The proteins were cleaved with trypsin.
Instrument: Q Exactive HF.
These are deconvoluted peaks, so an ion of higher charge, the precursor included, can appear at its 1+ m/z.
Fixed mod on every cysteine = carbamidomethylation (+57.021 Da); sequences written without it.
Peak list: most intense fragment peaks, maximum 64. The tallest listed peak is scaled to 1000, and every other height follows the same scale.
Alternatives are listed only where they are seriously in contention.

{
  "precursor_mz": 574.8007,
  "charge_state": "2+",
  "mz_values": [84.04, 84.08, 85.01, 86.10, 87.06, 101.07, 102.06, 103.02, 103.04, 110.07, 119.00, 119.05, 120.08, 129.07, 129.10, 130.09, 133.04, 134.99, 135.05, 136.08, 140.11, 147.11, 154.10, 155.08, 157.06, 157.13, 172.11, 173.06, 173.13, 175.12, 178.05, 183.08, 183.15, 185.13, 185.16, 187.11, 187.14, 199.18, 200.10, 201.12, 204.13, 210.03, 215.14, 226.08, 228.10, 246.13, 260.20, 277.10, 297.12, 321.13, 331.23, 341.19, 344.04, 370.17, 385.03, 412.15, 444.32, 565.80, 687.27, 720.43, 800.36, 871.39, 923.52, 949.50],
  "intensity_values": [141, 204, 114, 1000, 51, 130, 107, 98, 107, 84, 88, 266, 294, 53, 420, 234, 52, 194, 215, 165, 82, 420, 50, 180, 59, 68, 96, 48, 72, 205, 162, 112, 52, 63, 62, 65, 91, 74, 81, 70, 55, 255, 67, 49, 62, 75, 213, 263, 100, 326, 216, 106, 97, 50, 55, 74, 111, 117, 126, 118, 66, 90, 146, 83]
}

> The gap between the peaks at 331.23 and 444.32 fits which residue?
That is a gap of 113.09, so it matches leucine or isoleucine (L/I) (residue mass 113.08).

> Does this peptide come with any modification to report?
No modification to report.

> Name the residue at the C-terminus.
It is lysine (K).

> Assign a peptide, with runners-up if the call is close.
QANDFEIALK
How sure: 99%

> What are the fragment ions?
  86.10 immonium L/I
  129.10 y1-H2O
  147.11 y1
  120.08 immonium F
  130.09 y1-NH3
  331.23 y3
  260.20 y2
  84.08 immonium K-NH3
  84.04 immonium E-H2O
  101.07 a1
  687.27 b6-H2O
  720.43 y6
  565.80 precursor-H2O++
  183.08 b2-NH3
  444.32 y4
  102.06 immonium E
  297.12 b3-NH3
  172.11 a2
  871.39 b8-H2O
  949.50 y8
  200.10 b2
  412.15 b4-NH3
  157.13 internal IA-CO
  800.36 b7-H2O
  185.13 internal IA
  87.06 immonium N